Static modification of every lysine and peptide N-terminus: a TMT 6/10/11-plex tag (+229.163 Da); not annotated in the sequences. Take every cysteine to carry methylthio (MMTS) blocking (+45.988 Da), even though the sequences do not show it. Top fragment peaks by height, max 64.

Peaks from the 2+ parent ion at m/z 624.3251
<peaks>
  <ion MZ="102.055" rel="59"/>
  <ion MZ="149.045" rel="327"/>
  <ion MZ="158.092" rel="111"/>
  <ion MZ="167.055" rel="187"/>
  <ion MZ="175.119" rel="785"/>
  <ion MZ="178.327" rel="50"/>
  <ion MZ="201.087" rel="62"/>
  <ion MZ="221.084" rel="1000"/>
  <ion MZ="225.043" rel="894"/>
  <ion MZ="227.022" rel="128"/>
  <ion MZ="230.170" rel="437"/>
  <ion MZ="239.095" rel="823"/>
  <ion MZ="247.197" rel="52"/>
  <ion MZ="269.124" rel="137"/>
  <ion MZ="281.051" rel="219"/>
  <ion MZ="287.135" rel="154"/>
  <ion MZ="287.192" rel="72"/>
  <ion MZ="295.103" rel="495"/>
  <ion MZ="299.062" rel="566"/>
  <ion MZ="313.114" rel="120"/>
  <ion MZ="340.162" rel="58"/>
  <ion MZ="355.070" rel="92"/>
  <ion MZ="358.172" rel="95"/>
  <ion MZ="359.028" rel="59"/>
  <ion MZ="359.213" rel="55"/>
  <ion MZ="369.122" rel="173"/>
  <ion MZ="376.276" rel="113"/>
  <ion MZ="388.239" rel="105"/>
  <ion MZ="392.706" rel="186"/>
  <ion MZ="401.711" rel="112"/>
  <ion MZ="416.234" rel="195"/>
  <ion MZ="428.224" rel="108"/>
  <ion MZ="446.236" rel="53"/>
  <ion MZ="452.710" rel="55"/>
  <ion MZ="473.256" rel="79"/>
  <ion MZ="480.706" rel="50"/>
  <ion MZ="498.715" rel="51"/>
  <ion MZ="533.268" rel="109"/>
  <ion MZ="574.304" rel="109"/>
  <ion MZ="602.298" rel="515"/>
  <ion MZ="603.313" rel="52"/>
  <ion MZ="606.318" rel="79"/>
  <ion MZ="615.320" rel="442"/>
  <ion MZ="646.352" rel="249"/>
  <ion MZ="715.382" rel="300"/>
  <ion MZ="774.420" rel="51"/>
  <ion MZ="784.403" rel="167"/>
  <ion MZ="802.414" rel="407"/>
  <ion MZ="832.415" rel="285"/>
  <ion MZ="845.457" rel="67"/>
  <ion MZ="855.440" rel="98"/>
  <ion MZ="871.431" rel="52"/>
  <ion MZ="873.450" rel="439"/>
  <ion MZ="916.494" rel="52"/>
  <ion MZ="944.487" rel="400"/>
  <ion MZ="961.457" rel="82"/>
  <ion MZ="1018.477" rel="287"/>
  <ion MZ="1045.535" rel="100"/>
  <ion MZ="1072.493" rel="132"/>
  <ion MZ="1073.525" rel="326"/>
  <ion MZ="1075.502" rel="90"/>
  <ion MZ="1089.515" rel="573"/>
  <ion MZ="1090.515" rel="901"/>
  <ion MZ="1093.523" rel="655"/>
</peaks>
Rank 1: GEGQ[Deamidated]LSAAER
Posterior probability: 99%
PTMs: deamidation on Q4
Chemical formula: C48[13C]4H87N14[15N]O20
Theoretical neutral mass: 1246.6356 Da
Matched intensity: 42%
Cleavages seen: 9 of 9
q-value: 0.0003
Protein match: Elongation factor 2 (Eef2, P58252)
Protein's organism: Mus musculus
Order not shown by the fragments: none
Annotation:
- 102.055: imm E
- 158.092: y_1-NH3
- 175.119: y_1
- 230.170: cleaved tag
- 287.135: y_2-NH3
- 287.192: b_1
- 358.172: y_3-NH3
- 388.239: a_2
- 416.234: b_2
- 428.224: y_4-H2O
- 446.236: y_4
- 473.256: b_3
- 533.268: y_5
- 574.304: a_4
- 602.298: b_4
- 615.320: p-H2O²⁺
- 646.352: y_6
- 715.382: b_5
- 774.420: a_6
- 784.403: b_6-H2O
- 802.414: b_6
- 832.415: y_8
- 845.457: a_7
- 855.440: b_7-H2O
- 873.450: b_7
- 916.494: a_8
- 944.487: b_8
- 961.457: y_9
- 1045.535: a_9
- 1073.525: b_9

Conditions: Sample: Mus musculus. Conditions of this sample: strain: C57BL/6J; material: quadriceps muscle; extract: TiO2 phosphopeptide enrichment (acetyl-lysine flow-through); sex: male; mixed groups: young, aged, aged + Corylin, pooled reference. Digestion of the proteins employed trypsin. Spectra were acquired on Orbitrap Fusion Lumos.